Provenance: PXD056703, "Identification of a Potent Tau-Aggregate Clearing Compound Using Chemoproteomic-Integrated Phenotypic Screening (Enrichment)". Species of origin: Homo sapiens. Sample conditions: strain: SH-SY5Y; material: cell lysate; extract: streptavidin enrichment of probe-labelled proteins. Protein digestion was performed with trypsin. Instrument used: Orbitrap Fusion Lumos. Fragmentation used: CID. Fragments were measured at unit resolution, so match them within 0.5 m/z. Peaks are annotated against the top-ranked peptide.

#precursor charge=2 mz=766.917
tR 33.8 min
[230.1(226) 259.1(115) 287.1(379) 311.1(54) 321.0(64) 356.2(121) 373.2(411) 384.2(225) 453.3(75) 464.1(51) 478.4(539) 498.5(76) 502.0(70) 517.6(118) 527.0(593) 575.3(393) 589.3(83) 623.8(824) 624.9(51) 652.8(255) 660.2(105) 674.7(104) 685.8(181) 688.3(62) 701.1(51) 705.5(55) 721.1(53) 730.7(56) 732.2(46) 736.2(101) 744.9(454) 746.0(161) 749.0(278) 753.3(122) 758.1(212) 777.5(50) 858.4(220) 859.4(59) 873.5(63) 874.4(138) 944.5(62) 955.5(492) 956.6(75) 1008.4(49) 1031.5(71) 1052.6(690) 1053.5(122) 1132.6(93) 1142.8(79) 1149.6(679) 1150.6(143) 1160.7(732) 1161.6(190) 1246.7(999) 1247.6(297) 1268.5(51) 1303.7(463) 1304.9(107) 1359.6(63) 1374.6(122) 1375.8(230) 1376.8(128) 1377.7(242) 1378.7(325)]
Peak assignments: 373.2: y3 +PTR; 589.3: y5 +SE; 660.2: y6 +A; 858.4: y8 +PT; 955.5: y9 +P; 478.4: y9²⁺; 1052.6: y10 +P; 527.0: y10²⁺; 1149.6: y11 +P; 575.3: y11²⁺; 1246.7: y12 +P; 623.8: y12²⁺; 287.1: b1 +[TMT6plex]-G; 384.2: b2 +P; 873.5: b7; 944.5: b8 +A; 1031.5: b9 +S; 1160.7: b10 +E; 453.3: a3; 259.1: y2-NH3 or a1; 356.2: a2 or y3-NH3; 1132.6: y11-NH3 or a10; 758.1: parent-H2O²⁺; 859.4: y8 M+1; 956.6: y9 M+1; 1053.5: y10 M+1; 1150.6: y11 M+1; 1161.6: b10 M+1; 1247.6: y12 M+1
Rank 1: [TMT6plex]-GPPPPPTASEPTR
Probability correct: 0.99
Competing matches: none found
PTMs: a TMT 6/10/11-plex tag on the N-terminus; Monoisotopic mass: 1531.8197 Da; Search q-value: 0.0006; Protein's organism: Homo sapiens; Order not fixed by the main ion series: P6-T7, P11-R13